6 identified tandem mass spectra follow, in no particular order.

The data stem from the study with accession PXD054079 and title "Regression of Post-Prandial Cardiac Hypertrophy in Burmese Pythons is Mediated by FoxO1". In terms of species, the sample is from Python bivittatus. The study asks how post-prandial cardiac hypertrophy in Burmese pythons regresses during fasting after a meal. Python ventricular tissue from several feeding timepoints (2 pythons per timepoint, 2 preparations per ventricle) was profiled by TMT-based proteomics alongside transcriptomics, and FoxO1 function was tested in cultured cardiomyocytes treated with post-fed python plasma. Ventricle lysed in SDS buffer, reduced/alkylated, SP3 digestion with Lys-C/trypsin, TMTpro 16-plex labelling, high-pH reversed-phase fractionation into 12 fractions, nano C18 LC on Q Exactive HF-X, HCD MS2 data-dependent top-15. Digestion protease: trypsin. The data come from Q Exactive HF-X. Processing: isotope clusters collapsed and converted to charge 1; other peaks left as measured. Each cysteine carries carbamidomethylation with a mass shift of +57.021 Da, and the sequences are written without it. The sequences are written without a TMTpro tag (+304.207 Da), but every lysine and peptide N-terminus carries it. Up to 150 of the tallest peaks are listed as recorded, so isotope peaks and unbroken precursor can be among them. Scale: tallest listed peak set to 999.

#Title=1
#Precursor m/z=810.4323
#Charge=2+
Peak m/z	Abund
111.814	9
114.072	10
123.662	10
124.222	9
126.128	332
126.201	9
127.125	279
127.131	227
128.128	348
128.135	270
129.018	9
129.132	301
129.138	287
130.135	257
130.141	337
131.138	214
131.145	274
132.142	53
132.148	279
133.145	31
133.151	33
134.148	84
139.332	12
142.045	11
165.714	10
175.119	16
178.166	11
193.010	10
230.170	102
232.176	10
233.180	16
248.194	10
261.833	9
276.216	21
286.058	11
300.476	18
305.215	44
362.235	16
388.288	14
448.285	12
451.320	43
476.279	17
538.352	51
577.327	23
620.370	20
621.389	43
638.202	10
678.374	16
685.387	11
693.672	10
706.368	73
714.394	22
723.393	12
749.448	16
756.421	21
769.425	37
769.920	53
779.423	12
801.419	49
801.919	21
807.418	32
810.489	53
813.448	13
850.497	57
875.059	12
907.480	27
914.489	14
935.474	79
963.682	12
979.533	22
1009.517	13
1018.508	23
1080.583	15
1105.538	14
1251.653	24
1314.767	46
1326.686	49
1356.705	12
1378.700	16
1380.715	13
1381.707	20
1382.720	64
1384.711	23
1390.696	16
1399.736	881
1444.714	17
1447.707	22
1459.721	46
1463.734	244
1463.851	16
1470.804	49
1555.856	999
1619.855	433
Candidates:
  GNTETQM[Oxidation]SK [fairly high, 90%]
Fragment annotation:
y1+	451.32
y2+	538.35
y3+	685.39
y4+	813.45
y5+	914.49
b1+	362.24
b2+	476.28
b3+	577.33
b4+	706.37
b5+	807.42
b6+	935.47
y3-CH4SO+	621.39
y4-CH4SO+	749.45
y5-CH4SO+	850.50
y6-CH4SO+	979.53
y7-CH4SO+	1080.58
b7-CH4SO+	1018.51
b8-CH4SO+	1105.54
a2+	448.29
a4+	678.37
a5+	779.42
a6+	907.48
prec-H2O++	801.42
prec+	1619.86
whole tag	305.22
tag reporter	126.13
tag reporter	127.13
tag reporter	127.13
tag reporter	128.13
tag reporter	128.14
tag reporter	129.13
tag reporter	129.14
tag reporter	130.14
tag reporter	130.14
tag reporter	131.14
tag reporter	131.15
tag reporter	132.14
tag reporter	132.15
tag reporter	133.15
tag reporter	133.15
tag reporter	134.15
prec-H2O++ iso1	801.92

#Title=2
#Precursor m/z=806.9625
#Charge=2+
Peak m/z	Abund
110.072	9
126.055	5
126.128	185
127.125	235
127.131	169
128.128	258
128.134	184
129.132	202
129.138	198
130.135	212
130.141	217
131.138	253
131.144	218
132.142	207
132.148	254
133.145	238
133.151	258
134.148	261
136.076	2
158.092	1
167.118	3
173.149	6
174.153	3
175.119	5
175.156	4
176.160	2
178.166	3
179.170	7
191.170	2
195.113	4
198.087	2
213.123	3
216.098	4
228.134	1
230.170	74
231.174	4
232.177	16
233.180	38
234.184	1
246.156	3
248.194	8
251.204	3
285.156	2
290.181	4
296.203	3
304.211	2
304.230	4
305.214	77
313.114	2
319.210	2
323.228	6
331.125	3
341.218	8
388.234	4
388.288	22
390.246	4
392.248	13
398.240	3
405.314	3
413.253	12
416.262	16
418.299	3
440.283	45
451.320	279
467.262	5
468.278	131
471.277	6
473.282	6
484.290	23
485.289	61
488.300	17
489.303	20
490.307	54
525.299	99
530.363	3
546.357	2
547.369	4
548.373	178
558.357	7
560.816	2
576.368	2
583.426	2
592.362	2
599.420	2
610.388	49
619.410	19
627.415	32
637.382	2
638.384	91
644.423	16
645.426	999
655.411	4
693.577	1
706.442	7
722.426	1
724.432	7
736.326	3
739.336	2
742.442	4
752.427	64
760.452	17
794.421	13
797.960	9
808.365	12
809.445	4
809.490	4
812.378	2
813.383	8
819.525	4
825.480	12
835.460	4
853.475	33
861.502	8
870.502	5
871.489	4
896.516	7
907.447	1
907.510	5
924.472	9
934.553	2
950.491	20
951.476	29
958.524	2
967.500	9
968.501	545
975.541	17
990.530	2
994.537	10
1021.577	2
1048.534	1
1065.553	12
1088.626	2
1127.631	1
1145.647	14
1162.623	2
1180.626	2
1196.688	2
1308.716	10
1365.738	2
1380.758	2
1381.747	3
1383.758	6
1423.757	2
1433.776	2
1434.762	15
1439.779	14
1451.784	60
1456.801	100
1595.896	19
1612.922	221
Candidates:
  YGINTDPPK [high, 99%]
Fragment annotation:
y1+	451.32
y2+	548.37
y3+	645.43
y4+	760.45
y5+	861.50
y6+	975.54
y7+	1088.63
y8+	1145.65
b1+	468.28
b2+	525.30
b3+	638.38
b4+	752.43
b5+	853.48
b6+	968.50
b7+	1065.55
y2-H2O+	530.36
y3-H2O+	627.42
y4-H2O+	742.44
y6-NH3+	958.52
y8-H2O+	1127.63
b5-H2O+	835.46
b6-H2O+	950.49
b6-NH3+	951.48
b7-NH3+	1048.53
a1+	440.28
a3+	610.39
a4+	724.43
a5+	825.48
prec-H2O++	797.96
prec+	1612.92
int PP-CO	167.12
int PP	195.11
int NT-H2O	198.09
int NT	216.10
int IN	228.13
int GIN	285.16
int NTD-H2O	313.11
int NTD	331.13
imm. Y	136.08
whole tag	305.21
tag reporter	126.13
tag reporter	127.13
tag reporter	127.13
tag reporter	128.13
tag reporter	128.13
tag reporter	129.13
tag reporter	129.14
tag reporter	130.14
tag reporter	130.14
tag reporter	131.14
tag reporter	131.14
tag reporter	132.14
tag reporter	132.15
tag reporter	133.15
tag reporter	133.15
tag reporter	134.15

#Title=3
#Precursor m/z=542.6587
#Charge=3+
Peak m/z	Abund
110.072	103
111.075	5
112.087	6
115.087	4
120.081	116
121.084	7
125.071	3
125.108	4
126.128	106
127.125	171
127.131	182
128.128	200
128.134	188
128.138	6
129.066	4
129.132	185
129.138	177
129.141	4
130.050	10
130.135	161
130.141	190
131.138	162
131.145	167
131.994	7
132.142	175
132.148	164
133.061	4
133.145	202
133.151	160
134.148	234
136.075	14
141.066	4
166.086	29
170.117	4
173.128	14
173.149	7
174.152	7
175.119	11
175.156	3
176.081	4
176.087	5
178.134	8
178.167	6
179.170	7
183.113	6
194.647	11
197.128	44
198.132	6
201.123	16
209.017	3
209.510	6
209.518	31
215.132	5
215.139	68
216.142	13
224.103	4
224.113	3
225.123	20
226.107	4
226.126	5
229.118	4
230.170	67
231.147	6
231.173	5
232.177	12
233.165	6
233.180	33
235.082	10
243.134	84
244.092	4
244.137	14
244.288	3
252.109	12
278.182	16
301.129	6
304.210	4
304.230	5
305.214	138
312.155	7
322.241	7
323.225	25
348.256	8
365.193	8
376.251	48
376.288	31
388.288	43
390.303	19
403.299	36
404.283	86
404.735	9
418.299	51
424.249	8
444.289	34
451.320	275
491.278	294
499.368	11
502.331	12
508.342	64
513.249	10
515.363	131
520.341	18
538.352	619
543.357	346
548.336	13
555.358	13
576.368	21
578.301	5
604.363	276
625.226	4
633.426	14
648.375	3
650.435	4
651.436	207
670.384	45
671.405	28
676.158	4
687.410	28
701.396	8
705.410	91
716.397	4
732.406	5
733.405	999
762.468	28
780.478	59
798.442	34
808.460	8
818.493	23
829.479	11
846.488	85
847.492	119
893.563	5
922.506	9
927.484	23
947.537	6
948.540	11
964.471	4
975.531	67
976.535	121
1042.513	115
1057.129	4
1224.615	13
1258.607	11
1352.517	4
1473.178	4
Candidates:
  ADLELELSK [high, 99%]
Fragment annotation:
y1+	451.32
y2+	538.35
y3+	651.44
y4+	780.48
y5+	893.56
b1+	376.25
b2+	491.28
b3+	604.36
b4+	733.41
b5+	846.49
b6+	975.53
y2-H2O+	520.34
y3-H2O+	633.43
y4-H2O+	762.47
a1+	348.26
a3+	576.37
a4+	705.41
a5+	818.49
a6+	947.54
int LS-CO	173.13
int LS-H2O	183.11
int LS	201.12
int LE-CO	215.14
int LE-H2O	225.12
int DL	229.12
int LE	243.13
whole tag	305.21
tag reporter	126.13
tag reporter	127.13
tag reporter	127.13
tag reporter	128.13
tag reporter	128.13
tag reporter	128.14
tag reporter	129.13
tag reporter	129.14
tag reporter	129.14
tag reporter	130.14
tag reporter	130.14
tag reporter	131.14
tag reporter	131.15
tag reporter	132.14
tag reporter	132.15
tag reporter	133.15
tag reporter	133.15
tag reporter	134.15
int LE-CO iso1	216.14
int LE-H2O iso1	226.13
int LE iso1	244.14

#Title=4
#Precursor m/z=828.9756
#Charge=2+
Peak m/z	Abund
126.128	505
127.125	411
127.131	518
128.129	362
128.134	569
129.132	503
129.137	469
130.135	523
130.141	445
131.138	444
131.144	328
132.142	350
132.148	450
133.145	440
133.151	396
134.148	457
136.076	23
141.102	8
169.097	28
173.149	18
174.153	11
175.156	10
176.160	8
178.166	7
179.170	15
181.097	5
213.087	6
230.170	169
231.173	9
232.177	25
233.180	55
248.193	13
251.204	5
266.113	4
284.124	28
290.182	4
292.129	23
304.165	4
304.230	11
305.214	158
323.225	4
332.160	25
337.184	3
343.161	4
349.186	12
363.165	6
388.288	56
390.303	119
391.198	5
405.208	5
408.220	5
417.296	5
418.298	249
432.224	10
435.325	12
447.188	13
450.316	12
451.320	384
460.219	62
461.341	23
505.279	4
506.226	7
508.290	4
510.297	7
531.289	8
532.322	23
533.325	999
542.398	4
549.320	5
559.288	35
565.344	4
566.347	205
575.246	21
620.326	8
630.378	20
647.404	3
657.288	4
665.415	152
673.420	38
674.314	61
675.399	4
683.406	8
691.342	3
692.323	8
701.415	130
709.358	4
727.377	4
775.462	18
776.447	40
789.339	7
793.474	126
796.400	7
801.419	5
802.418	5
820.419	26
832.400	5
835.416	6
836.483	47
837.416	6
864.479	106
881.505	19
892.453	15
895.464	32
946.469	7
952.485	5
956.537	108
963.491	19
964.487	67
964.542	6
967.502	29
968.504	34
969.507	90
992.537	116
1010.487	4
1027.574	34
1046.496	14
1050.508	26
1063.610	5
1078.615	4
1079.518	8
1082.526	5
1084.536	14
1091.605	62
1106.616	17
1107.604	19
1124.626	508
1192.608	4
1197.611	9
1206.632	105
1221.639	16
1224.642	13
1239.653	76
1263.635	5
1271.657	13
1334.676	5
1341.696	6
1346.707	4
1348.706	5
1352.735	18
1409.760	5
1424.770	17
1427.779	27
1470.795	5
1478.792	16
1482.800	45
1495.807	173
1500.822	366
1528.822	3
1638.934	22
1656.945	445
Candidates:
  LDPAYQVDK [high, 99%]
Fragment annotation:
y1+	451.32
y2+	566.35
y3+	665.42
y4+	793.47
y5+	956.54
y6+	1027.57
y7+	1124.63
y8+	1239.65
y8++	620.33
b1+	418.30
b2+	533.33
b3+	630.38
b4+	701.42
b5+	864.48
b6+	992.54
b7+	1091.61
b8+	1206.63
y2-NH3+	549.32
y3-H2O+	647.40
y4-H2O+	775.46
y4-NH3+	776.45
y7-H2O+	1106.62
y7-NH3+	1107.60
y8-H2O+	1221.64
b4-H2O+	683.41
a1+	390.30
a4+	673.42
a5+	836.48
a6+	964.54
a7+	1063.61
prec+	1656.95
int PA-CO	141.10
int PA	169.10
int DP	213.09
int DPA	284.12
int YQ	292.13
int PAY	332.16
int QVD	343.16
int AYQ	363.17
int YQV	391.20
int DPAY	447.19
int PAYQ	460.22
int YQVD	506.23
int PAYQV	559.29
int PAYQVD	674.31
imm. Y	136.08
whole tag	305.21
tag reporter	126.13
tag reporter	127.13
tag reporter	127.13
tag reporter	128.13
tag reporter	128.13
tag reporter	129.13
tag reporter	129.14
tag reporter	130.14
tag reporter	130.14
tag reporter	131.14
tag reporter	131.14
tag reporter	132.14
tag reporter	132.15
tag reporter	133.15
tag reporter	133.15
tag reporter	134.15

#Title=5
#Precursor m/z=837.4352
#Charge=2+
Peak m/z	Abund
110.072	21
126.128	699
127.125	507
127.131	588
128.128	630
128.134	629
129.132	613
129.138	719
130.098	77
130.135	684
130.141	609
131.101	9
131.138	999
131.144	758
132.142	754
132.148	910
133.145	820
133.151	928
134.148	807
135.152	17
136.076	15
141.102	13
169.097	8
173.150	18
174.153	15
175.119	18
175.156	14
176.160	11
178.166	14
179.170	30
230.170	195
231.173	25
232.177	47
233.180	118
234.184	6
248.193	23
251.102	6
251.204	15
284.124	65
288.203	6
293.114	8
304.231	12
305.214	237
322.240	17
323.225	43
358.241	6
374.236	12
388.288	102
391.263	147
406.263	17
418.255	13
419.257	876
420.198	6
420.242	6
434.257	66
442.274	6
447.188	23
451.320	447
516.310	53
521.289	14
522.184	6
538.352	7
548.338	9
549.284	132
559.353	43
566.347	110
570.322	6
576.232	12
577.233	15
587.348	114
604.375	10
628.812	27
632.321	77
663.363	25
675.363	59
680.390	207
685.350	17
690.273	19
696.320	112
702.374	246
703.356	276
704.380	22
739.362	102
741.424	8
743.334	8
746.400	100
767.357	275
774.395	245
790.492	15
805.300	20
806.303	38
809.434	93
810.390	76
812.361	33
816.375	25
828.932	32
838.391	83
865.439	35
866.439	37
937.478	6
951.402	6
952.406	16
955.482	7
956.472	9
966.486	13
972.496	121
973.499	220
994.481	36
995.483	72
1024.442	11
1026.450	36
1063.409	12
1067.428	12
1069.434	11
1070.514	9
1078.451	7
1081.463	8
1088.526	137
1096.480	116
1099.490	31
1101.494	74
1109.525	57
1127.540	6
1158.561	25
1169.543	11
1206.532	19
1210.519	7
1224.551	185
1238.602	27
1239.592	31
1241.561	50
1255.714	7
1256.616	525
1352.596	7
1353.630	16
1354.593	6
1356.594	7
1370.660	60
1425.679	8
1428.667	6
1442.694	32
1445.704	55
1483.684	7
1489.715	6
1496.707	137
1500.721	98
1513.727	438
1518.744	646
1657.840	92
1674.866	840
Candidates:
  NPADYENDK [high, 99%]
Fragment annotation:
y1+	451.32
y2+	566.35
y3+	680.39
y4+	809.43
y5+	972.50
y7+	1158.56
b1+	419.26
b2+	516.31
b3+	587.35
b4+	702.37
b5+	865.44
b6+	994.48
y2-H2O+	548.34
y3-NH3+	663.36
b3-NH3+	570.32
b4-NH3+	685.35
b8-NH3+	1206.53
a1+	391.26
a3+	559.35
a6+	966.49
int PAD	284.12
int PADY	447.19
int DYEN	522.18
int PADYE	576.23
int PADYEN	690.27
imm. Y	136.08
whole tag	305.21
tag reporter	126.13
tag reporter	127.13
tag reporter	127.13
tag reporter	128.13
tag reporter	128.13
tag reporter	129.13
tag reporter	129.14
tag reporter	130.14
tag reporter	130.14
tag reporter	131.14
tag reporter	131.14
tag reporter	132.14
tag reporter	132.15
tag reporter	133.15
tag reporter	133.15
tag reporter	134.15
tag reporter	135.15
b5+ iso1	866.44

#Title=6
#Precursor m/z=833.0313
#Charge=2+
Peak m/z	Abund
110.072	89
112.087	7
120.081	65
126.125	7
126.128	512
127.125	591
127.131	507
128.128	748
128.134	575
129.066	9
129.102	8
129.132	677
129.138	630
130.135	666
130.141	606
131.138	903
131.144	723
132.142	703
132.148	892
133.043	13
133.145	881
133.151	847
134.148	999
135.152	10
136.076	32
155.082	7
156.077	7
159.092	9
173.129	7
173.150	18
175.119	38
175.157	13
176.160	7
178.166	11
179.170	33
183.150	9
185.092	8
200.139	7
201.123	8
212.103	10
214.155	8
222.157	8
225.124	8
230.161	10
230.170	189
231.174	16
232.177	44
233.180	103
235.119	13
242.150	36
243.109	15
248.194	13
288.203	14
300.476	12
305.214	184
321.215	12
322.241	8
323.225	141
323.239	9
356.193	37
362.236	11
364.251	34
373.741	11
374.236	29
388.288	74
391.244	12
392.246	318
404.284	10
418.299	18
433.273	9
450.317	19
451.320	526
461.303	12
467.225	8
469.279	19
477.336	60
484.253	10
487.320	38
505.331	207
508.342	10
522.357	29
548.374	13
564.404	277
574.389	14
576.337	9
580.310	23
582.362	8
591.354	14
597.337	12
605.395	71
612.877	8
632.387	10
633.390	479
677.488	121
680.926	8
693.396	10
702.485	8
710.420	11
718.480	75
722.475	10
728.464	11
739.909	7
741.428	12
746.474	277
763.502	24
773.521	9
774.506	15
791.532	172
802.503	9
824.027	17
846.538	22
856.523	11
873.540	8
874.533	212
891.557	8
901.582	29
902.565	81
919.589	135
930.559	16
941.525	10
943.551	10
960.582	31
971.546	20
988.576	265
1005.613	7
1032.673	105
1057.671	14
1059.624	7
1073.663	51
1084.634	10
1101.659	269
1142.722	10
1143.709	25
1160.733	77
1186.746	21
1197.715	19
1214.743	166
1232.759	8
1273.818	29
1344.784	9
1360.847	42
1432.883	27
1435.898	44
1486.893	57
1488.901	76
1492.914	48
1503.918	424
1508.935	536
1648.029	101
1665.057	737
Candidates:
  SIQIQNLLK [high, 99%]
Fragment annotation:
y1+	451.32
y2+	564.40
y3+	677.49
y4+	791.53
y5+	919.59
y6+	1032.67
y7+	1160.73
y8+	1273.82
b1+	392.25
b2+	505.33
b3+	633.39
b4+	746.47
b5+	874.53
b6+	988.58
b7+	1101.66
b8+	1214.74
y4-H2O+	773.52
y4-NH3+	774.51
y5-NH3+	902.57
y7-NH3+	1143.71
b2-H2O+	487.32
b4-H2O+	728.46
b5-H2O+	856.52
b6-NH3+	971.55
b7-NH3+	1084.63
b8-NH3+	1197.72
a1+	364.25
a2+	477.34
a3+	605.40
a4+	718.48
a5+	846.54
a6+	960.58
a7+	1073.66
a8+	1186.75
prec-H2O++	824.03
prec+	1665.06
int IQ-CO	214.16
int IQ	242.15
int QN	243.11
int IQN	356.19
int IQNL	469.28
int QIQN	484.25
whole tag	305.21
tag reporter	126.13
tag reporter	126.13
tag reporter	127.13
tag reporter	127.13
tag reporter	128.13
tag reporter	128.13
tag reporter	129.13
tag reporter	129.14
tag reporter	130.14
tag reporter	130.14
tag reporter	131.14
tag reporter	131.14
tag reporter	132.14
tag reporter	132.15
tag reporter	133.15
tag reporter	133.15
tag reporter	134.15
tag reporter	135.15